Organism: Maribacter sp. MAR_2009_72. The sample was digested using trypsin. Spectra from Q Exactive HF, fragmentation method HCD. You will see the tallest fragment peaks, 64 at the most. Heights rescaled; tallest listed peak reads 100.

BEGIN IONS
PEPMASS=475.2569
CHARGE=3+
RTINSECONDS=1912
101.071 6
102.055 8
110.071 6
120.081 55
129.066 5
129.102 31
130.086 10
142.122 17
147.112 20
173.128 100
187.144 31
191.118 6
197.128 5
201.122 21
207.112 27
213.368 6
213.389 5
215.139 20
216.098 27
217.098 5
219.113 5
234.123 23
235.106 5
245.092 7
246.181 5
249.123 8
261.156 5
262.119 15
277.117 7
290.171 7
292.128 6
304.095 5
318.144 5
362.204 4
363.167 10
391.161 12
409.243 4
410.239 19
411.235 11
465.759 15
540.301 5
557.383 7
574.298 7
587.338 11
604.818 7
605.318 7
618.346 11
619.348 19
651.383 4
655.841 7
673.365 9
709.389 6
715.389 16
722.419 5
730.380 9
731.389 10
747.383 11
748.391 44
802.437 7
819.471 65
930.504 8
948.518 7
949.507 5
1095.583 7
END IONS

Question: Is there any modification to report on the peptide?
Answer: No.

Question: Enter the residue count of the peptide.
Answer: Peptide length = 12 residues.

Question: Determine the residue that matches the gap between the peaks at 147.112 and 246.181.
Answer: Peak-to-peak difference 99.069; matches valine (V), residue mass 99.068.

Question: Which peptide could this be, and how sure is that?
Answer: ITNFEPANKYVK [0.99]

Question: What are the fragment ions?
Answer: 819.47 -> y7; 120.08 -> Imm-F; 187.14 -> a2; 129.10 -> y1-H2O; 147.11 -> y1; 215.14 -> b2; 410.24 -> y7++; 465.76 -> y8-H2O++; 391.16 -> internal NFE; 411.24 -> internal PANK; 363.17 -> internal TNF; 130.09 -> y1-NH3; 673.37 -> internal PANKYV; 102.06 -> Imm-E; 930.50 -> y8-H2O; 605.32 -> y10++; 948.52 -> y8; 574.30 -> internal PANKY; 1095.58 -> y9; 655.84 -> y11++; 197.13 -> b2-H2O; 246.18 -> y2; 722.42 -> y6; 651.38 -> y5; 409.24 -> y3

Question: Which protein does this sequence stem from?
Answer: Oxidoreductase family, NAD-binding Rossmann fold (SAMN05192540_1267, A0A1H4LDE0, Maribacter dokdonensis), residues 464 to 475 (not unique: other genes encoding it, 1).

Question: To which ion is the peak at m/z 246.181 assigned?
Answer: The peak at m/z 246.181 comes from y2, that is, the last 2 residues (VK), charge 1+.

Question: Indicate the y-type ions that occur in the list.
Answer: y1, y2, y3, y5, y6, y7, y8, y9, y10 and y11.

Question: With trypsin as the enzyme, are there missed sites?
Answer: Yes, 1; the enzyme did not cut after K9.